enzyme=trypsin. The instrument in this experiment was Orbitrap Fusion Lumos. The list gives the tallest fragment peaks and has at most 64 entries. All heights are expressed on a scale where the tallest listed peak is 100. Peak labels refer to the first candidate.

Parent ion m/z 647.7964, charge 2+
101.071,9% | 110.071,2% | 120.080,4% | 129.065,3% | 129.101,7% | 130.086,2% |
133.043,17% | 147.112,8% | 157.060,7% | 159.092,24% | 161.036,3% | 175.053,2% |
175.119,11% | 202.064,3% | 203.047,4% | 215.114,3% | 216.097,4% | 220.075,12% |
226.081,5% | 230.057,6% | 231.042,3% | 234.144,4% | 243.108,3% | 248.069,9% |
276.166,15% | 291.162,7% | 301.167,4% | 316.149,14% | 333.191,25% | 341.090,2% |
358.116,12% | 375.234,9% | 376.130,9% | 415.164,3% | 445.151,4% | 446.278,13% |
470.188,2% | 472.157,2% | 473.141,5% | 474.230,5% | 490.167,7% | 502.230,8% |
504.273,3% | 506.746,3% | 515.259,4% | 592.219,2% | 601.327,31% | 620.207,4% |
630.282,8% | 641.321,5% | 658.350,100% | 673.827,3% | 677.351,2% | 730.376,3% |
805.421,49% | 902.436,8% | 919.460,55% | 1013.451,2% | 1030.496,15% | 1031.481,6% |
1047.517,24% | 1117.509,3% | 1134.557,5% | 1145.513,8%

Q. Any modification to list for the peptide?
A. Yes, it has carbamidomethylation on C1.

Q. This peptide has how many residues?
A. Length: 11 residues.

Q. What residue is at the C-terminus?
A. R = arginine.

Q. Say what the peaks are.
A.
175.119	y1+ +R
276.166	y2+ +T
375.234	y3+ +V
504.273	y4+ +E
601.327	y5+ +P
301.167	y5++
658.350	y6+ +G
805.421	y7+ +F
919.460	y8+ +N
1047.517	y9+ +Q
1134.557	y10+ +S
248.069	b2+ +C[+57.0215]S
376.130	b3+ +Q
490.167	b4+ +N
641.321	y6-NH3+
902.436	y8-NH3+
1030.496	y9-NH3+
515.259	y9-H2O++
1117.509	y10-NH3+
230.057	b2-H2O+
358.116	b3-H2O+
472.157	b4-H2O+
473.141	b4-NH3+
620.207	b5-NH3+
133.043	a1+
220.075	a2+
215.114	int QN-CO
216.097	int SQ
243.108	int QN
101.071	immonium Q
120.080	immonium F

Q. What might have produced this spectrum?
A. C[+57.0215]SQNFGPEVTR - secure

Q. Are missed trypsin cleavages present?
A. No, none.